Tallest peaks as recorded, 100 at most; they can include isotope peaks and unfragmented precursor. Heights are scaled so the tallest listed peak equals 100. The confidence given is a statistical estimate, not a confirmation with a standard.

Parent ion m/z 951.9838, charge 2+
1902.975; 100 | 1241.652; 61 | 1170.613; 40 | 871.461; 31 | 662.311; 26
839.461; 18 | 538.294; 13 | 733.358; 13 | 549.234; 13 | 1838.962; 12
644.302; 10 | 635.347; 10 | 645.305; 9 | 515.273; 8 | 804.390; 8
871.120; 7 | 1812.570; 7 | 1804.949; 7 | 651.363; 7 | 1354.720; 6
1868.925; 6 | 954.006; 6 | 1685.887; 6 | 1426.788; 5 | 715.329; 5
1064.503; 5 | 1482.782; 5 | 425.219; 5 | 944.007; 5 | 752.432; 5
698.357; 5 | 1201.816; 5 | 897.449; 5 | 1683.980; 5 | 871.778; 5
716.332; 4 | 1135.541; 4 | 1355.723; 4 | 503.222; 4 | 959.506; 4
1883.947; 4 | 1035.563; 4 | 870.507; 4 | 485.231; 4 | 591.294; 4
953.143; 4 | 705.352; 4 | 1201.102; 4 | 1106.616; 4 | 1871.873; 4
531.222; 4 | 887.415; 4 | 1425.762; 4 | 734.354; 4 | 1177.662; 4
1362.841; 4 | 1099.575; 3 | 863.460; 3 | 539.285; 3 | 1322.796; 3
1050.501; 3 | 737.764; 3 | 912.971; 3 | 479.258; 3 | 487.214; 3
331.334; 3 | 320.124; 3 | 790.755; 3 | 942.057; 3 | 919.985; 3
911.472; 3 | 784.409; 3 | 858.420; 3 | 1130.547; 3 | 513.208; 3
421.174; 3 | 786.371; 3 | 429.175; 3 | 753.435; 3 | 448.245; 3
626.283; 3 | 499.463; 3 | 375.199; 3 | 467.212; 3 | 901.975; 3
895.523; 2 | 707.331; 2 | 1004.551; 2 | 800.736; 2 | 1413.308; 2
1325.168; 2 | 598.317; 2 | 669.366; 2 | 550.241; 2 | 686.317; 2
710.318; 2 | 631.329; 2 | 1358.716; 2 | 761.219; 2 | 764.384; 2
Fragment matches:
mz,ion
425.219,y3 +YSR
538.294,y4 +L
752.432,y6 +TI
839.461,y7 +S
1099.575,y9 +M(ox)L
1170.613,y10 +A
1241.652,y11 +A
1354.720,y12 +I
1425.762,y13 +A
1482.782,y14 +G
320.124,b3 +AM(ox)T
421.174,b4 +T
549.234,b6 +GA
662.311,b7 +I
733.358,b8 +A
804.390,b9 +A
1064.503,b11 +M(ox)L
1106.616,y10-CH4SO
669.366,y12-NH3 2+
485.231,b6-CH4SO
531.222,b6-H2O
598.317,b7-CH4SO
644.302,b7-H2O
715.329,b8-H2O
786.371,b9-H2O
705.352,a8
919.985,parent-CH4SO 2+
550.241,b6 M+1
645.305,b7-H2O M+1
716.332,b8-H2O M+1
753.435,y6 M+1
1355.723,y12 M+1
Possible identities:
#1 AM(ox)TTGAIAAM(ox)LSTILYSR: 0.99
Molecular formula: C81H139N21O27S2
Calculated monoisotopic mass: 1901.9591 Da
Precursor error: -3.2 ppm
Cleavages seen: 11 of 17
Measured neutral mass: 1901.953 Da
Residues whose order the peaks leave open: A1-T3, M10-L11, T13-I14, Y16-R18

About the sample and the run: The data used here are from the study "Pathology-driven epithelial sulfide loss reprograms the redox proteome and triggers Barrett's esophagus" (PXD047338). Sample species: Homo sapiens. Conditions of this sample: material: esophageal biopsy. The peptides result from digestion with trypsin. MS instrument: timsTOF Pro 2.